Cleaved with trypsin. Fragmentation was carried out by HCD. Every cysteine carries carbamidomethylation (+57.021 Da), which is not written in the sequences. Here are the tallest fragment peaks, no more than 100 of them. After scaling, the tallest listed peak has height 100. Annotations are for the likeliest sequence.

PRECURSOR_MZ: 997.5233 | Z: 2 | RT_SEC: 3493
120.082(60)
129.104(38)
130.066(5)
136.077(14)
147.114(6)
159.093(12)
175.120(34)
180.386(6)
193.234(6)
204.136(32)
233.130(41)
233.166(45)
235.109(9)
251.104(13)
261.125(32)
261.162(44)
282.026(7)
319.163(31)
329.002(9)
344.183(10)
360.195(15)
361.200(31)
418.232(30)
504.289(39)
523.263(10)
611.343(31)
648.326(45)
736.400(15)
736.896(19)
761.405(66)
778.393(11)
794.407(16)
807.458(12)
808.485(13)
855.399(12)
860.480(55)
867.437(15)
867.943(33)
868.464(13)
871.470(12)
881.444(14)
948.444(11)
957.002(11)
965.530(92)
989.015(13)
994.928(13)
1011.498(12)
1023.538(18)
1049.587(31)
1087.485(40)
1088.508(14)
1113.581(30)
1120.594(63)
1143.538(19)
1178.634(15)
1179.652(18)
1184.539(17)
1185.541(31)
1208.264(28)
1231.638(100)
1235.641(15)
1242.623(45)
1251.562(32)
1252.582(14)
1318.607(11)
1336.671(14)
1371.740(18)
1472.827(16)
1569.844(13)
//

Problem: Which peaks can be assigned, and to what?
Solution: {"175.120": "y1 +R", "361.200": "y2 +W", "611.343": "y4 +HL", "871.470": "y6 +LM[Oxidation]", "1113.581": "y8 +EI", "1242.623": "y9 +E", "736.400": "y11^2 +TK", "867.437": "y13^2 +FD", "261.162": "b2 +FL", "523.263": "b4 +FD", "881.444": "b7 +TKE", "1049.587": "y8-64", "1178.634": "y9-64", "1569.844": "b13-64", "233.166": "a2", "989.015": "precursor-17^2", "120.082": "Imm-F", "159.093": "Imm-W", "736.896": "y11^2 M+1"}

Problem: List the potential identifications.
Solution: FLFDTKEEILM[Oxidation]HLWR (99%)

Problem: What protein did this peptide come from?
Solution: Beta-Ala-His dipeptidase (CNDP1, Q96KN2), residues 329 to 343.

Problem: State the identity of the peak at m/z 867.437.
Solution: mz=867.437; ion=y13^2; description=the last 13 residues (FDTKEEILMHLWR), charge 2+